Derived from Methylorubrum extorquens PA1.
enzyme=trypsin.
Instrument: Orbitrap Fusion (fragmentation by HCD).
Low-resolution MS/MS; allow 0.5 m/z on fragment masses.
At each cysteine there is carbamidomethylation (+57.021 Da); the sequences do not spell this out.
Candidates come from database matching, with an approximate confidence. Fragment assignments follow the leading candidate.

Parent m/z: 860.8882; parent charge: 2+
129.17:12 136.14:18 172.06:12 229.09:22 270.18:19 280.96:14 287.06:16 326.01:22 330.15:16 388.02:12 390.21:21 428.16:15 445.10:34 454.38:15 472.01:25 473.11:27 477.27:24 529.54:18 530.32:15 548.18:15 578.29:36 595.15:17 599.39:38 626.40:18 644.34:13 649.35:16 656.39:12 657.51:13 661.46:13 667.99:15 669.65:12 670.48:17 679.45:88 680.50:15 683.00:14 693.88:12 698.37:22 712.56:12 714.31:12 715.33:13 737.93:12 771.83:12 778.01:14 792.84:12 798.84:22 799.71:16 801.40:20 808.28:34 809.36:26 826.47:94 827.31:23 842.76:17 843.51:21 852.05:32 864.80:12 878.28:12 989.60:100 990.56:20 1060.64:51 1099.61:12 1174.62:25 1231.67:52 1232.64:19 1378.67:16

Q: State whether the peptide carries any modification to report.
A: None to report.

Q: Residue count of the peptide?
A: 17 residues long.

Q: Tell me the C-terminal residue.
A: It is arginine (R).

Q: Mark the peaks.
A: 390.21: y3 +TNR | 477.27: y4 +S | 578.29: y5 +T | 679.45: y6 +T | 826.47: y7 +F | 989.60: y8 +Y | 1060.64: y9 +A | 1174.62: y10 +N | 1231.67: y11 +G | 1378.67: y12 +F | 229.09: b3 +GGN | 326.01: b5-NH3 | 473.11: b6-NH3 | 644.34: b8-NH3 | 714.31: b9-H2O | 715.33: b9-NH3 | 661.46: b8 or y6-H2O | 852.05: parent-H2O 2+ | 136.14: Y immonium | 680.50: y6 isotope | 827.31: y7 isotope | 990.56: y8 isotope | 1232.64: y11 isotope

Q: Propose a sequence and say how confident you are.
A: GGNGGFGNAYFTTSTNR (very high, 99%)

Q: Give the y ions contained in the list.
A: y3, y4, y5, y6, y7, y8, y9, y10, y11 and y12.